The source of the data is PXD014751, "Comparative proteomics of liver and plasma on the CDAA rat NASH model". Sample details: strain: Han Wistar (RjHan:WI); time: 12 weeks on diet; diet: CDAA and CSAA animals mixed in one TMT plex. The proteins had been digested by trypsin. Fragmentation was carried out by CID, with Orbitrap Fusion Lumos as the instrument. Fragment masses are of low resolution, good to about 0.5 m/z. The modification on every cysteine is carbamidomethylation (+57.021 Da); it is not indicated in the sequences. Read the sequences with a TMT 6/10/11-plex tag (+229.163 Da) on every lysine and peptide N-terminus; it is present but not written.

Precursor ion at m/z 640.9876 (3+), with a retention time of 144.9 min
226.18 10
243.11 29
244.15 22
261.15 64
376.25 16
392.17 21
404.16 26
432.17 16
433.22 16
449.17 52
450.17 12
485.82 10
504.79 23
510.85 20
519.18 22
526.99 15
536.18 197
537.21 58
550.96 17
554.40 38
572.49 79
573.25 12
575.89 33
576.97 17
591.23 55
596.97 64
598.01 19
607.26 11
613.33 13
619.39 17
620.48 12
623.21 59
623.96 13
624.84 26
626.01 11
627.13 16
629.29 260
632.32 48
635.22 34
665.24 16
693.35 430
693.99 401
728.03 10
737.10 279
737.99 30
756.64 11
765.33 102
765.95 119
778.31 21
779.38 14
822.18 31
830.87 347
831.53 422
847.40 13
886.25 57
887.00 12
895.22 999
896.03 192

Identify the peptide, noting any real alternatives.
LLEGEESRLESGMQN - confident

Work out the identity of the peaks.
y2-H2O (243.11), y2 (261.15), y3 (392.17), y4 (449.17), y4 13C (450.17), y5-NH3 (519.18), y5 (536.18), y5 13C (537.21), b8^2 (572.49), y10^2 (575.89), b9^2 (629.29), precursor-H2O^3 (635.22), b10^2 (693.35), b11^2 (737.10), b12^2 (765.33), y7 (778.31), y7 13C (779.38), b13^2 (830.87), b14^2 (895.22)